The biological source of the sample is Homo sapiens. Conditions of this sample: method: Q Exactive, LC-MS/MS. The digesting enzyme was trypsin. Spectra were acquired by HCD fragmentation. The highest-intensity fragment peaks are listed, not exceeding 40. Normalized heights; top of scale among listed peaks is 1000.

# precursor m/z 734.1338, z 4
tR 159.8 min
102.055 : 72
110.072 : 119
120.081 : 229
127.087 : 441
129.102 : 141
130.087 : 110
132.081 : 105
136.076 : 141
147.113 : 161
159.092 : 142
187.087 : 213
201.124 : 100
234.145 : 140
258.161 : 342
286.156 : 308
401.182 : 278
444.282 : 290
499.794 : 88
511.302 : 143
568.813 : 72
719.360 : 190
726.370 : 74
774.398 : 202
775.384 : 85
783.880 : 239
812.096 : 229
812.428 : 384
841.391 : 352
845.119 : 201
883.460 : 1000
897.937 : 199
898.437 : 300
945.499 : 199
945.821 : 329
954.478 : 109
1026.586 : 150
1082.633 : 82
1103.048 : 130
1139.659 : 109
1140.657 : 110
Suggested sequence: VWDVIGRSLIIDEGEDDLGRGGHPLSK
Posterior probability: 99%
Chemical formula: C128H205N37O42; Calculated monoisotopic mass: 2932.5043 Da; Precursor mass error: +0.6 ppm; Intensity explained: 73%; Cleavages seen: 14 of 26; Source protein: Copper chaperone for superoxide dismutase (CCS, O14618)
Fragment assignments:
y1 147.113
y2 234.145
y4 444.282
y10(2+) 511.302
y11(2+) 568.813
y14(2+) 719.360
y15(2+) 783.880
y16(2+) 841.391
y17(2+) 897.937
y18(2+) 954.478
y22(3+) 774.398
y23(3+) 812.096
y24(3+) 845.119
y25(3+) 883.460
b2 286.156
b3 401.182
b10 1139.659
y1-18 129.102
y1-17 130.087
a2 258.161
int SL 201.124
imm. E 102.055
imm. H 110.072
imm. W 159.092
y23(3+) iso1 812.428
y17(2+) iso1 898.437
b10 iso1 1140.657